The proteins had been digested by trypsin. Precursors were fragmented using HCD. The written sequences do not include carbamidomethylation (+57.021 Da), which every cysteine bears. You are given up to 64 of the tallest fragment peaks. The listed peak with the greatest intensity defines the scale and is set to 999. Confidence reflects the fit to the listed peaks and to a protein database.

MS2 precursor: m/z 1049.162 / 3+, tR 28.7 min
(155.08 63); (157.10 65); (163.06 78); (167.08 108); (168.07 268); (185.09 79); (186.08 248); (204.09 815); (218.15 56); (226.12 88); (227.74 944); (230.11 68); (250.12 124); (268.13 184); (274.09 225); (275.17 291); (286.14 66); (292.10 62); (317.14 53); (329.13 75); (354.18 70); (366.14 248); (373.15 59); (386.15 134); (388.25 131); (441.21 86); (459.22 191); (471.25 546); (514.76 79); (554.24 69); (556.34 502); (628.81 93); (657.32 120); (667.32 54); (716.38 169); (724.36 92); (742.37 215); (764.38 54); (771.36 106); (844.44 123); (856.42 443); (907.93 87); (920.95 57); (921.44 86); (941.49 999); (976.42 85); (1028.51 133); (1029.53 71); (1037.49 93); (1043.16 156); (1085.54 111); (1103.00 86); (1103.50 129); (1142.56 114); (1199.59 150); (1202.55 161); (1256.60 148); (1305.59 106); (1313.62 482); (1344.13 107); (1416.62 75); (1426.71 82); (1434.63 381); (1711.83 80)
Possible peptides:
- AATQSPSVSSSSSGAEPSTLGGGGGSPGACPALGAK (99%)
Mods: only the fixed ones
Intensity explained: 67%
Precursor neutral mass: 3144.464 Da
Residues whose order the peaks leave open: A1-S5, P6-V8, S9-A15, P17-S18, G28-A29, P31-A32, A35-K36
Annotation:
(155.08 63) = internal-PG; (157.10 65) = internal-SP-CO; (163.06 78) = n/a; (167.08 108) = internal-SP-H2O; (168.07 268) = n/a; (185.09 79) = internal-SP; (186.08 248) = n/a; (204.09 815) = n/a; (218.15 56) = y2; (226.12 88) = b3-H2O; (227.74 944) = n/a; (230.11 68) = internal-TQ; (250.12 124) = n/a; (268.13 184) = internal-PST-H2O; (274.09 225) = n/a; (275.17 291) = y3; (286.14 66) = internal-PST; (292.10 62) = n/a; (317.14 53) = internal-TQS; (329.13 75) = internal-ACP; (354.18 70) = b4-H2O; (366.14 248) = n/a; (373.15 59) = n/a; (386.15 134) = internal-PGAC; (388.25 131) = y4; (441.21 86) = b5-H2O; (459.22 191) = b5; (471.25 546) = y10^2+; (514.76 79) = y11^2+; (554.24 69) = internal-PGACPA; (556.34 502) = y6; (628.81 93) = y15^2+; (657.32 120) = y16^2+; (667.32 54) = n/a; (716.38 169) = y7; (724.36 92) = b8-H2O; (742.37 215) = b8; (764.38 54) = y18^2+; (771.36 106) = n/a; (844.44 123) = y9; (856.42 443) = y20^2+; (907.93 87) = n/a; (920.95 57) = y21^2+; (921.44 86) = y21^2+ iso1; (941.49 999) = y10; (976.42 85) = n/a; (1028.51 133) = y11; (1029.53 71) = n/a; (1037.49 93) = n/a; (1043.16 156) = parent-H2O^3+; (1085.54 111) = y12; (1103.00 86) = n/a; (1103.50 129) = n/a; (1142.56 114) = y13; (1199.59 150) = y14; (1202.55 161) = y28^2+; (1256.60 148) = y15; (1305.59 106) = b15; (1313.62 482) = y16; (1344.13 107) = y31^2+; (1416.62 75) = b16-H2O; (1426.71 82) = y17; (1434.63 381) = b16; (1711.83 80) = y20